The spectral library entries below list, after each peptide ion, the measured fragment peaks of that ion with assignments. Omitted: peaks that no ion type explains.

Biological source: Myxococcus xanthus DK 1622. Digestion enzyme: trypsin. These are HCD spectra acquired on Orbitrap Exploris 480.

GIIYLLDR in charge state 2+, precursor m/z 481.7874
679.379   999 y5 | 516.316   542 y4 |
792.464   500 y6 | 403.231   234 y3 |
284.198   128 b3 | 277.155   118 int IY |
290.148   47 y2 | 273.121   32 y2-NH3 |
662.350   28 y5-NH3 | 447.264   28 b4 |
386.204   25 y3-NH3 | 775.444   20 y6-NH3 |
499.292   18 y4-NH3 | 472.781   16 precursor-H2O^2 |
419.265   11 a4
Certainty: very strong, 99%

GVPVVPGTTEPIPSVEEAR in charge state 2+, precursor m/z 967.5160
1482.744   999 y14 | 741.876   427 y14^2 |
353.218   333 b4 | 452.287   277 b5 |
296.197   229 int VPV | 997.531   209 y9 |
424.292   152 a5 | 889.971   121 y17^2 13C |
787.394   115 y7 | 889.473   98 y17^2 |
791.411   85 y15^2 | 254.150   73 b3 |
486.220   66 int PGTTE | 325.224   63 a4 |
1227.628   60 y11 | 1126.575   41 y10 |
1581.812   40 y15 | 1385.696   39 y13 |
1465.716   39 y14-NH3 | 732.868   34 y14-H2O^2 |
1464.729   30 y14-H2O | 256.128   16 int PGT |
1328.664   16 y12 | 504.243   16 y4 |
937.494   11 b10
Certainty: very strong, 99%